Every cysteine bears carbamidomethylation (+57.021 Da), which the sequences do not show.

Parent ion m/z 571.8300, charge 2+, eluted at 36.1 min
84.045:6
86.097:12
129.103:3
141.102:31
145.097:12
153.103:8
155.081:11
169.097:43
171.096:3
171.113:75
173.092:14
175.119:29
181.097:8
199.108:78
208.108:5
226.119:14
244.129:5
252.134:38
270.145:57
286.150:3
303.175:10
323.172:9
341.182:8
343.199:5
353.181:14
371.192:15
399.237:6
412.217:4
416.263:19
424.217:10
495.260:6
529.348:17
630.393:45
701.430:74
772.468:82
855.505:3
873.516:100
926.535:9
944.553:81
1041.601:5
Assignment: TPATAATILQR (0.99)
Mods: none
Calculated mass: 1141.6455 Da
Error: -0.1 ppm
Matched intensity: 97%
Cleavages seen: 10 of 10
Peaks accounted for: 873.516 y8, 772.468 y7, 944.553 y9, 199.108 b2, 171.113 a2, 701.430 y6, 270.145 b3, 630.393 y5, 169.097 int. PA, 252.134 b3-H2O, 141.102 int. PA-CO, 175.119 y1, 416.263 y3, 529.348 y4, 371.192 b4, 353.181 b4-H2O, 226.119 int. ATA-H2O, 173.092 int. AT, 86.097 imm. L/I, 145.097 int. AT-CO, 155.081 int. AT-H2O, 424.217 b5-H2O, 303.175 y2, 926.535 y9-H2O, 341.182 int. PATA, 181.097 b2-H2O, 495.260 b6-H2O, 399.237 y3-NH3, 84.045 imm. Q-NH3, 244.129 int. ATA, 1041.601 y10, 343.199 a4, 412.217 int. PATAA, 286.150 y2-NH3, 855.505 y8-H2O

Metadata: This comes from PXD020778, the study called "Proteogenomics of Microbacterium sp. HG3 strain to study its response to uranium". Taxonomy: Microbacterium sp. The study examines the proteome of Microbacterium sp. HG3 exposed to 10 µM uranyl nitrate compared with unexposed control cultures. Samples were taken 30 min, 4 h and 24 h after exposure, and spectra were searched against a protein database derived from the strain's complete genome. Experimental condition: strain: HG3. Proteins were subjected to digestion with trypsin. The experiment used Q Exactive HF as its mass spectrometer.